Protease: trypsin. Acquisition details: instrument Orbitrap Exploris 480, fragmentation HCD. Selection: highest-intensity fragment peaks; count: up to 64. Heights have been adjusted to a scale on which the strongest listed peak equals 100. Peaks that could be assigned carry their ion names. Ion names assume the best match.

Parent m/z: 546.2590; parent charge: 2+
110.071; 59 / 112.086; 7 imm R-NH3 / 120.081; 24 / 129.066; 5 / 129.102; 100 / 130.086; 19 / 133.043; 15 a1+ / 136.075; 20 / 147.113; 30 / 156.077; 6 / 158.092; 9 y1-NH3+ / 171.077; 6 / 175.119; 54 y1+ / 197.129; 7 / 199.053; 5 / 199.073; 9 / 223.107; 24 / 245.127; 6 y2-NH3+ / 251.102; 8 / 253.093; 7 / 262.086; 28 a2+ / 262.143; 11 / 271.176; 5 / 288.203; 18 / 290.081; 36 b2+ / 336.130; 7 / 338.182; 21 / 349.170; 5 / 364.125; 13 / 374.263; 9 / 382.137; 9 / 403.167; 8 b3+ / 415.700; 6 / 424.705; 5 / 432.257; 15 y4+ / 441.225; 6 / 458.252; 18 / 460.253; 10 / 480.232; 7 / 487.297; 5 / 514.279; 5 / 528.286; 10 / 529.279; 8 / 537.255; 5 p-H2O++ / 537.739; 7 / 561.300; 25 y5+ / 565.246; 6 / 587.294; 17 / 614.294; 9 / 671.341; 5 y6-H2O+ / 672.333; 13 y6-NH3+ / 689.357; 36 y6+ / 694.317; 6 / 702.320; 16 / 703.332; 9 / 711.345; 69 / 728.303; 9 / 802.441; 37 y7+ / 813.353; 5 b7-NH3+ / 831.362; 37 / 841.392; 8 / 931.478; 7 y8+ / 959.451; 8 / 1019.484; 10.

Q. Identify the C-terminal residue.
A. Arginine (R).

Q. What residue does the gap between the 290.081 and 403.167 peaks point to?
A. Gap of 113.086 observed, consistent with residue mass 113.084 for leucine or isoleucine (L/I).

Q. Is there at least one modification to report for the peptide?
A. Yes. On the peptide: carbamidomethylation on C1.

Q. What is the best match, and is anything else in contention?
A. C(+57.02)EIQEAVSR (99%)

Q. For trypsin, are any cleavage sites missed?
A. No missed cleavages.